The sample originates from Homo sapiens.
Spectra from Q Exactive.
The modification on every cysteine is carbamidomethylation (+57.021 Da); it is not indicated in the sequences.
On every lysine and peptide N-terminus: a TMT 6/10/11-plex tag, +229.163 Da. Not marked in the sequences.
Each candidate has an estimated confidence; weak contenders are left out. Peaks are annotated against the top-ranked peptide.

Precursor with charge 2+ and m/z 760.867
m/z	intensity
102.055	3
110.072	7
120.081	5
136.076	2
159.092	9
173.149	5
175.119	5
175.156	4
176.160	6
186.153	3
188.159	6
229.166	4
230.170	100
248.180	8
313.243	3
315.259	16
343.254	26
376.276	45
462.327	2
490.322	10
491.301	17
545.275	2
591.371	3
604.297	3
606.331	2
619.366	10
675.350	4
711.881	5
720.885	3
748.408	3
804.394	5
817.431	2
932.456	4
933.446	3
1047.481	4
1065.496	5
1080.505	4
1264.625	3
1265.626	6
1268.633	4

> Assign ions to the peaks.
230.170 -> tag ion, 376.276 -> y1, 343.254 -> b1, 491.301 -> y2, 315.259 -> a1, 490.322 -> b2, 619.366 -> b3, 711.881 -> parent-H3PO4++, 804.394 -> y5-H3PO4, 120.081 -> Imm-F, 1080.505 -> y7-H3PO4, 932.456 -> b6-H3PO4, 1047.481 -> b7-H3PO4, 675.350 -> y4-H3PO4, 591.371 -> a3, 933.446 -> b6-H3PO4 13C, 102.055 -> Imm-E, 748.408 -> b4, 606.331 -> y3, 817.431 -> b5-H3PO4, 462.327 -> a2

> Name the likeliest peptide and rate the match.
{"LFEES(ph)DDK": "99%"}

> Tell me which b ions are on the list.
b1, b2, b3 and b4.

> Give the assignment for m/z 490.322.
It is b2 at m/z 490.322: the first 2 residues (LF), charge 1+.

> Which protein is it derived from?
17S U2 SnRNP complex component HTATSF1 (HTATSF1, O43719), residues 672 to 679.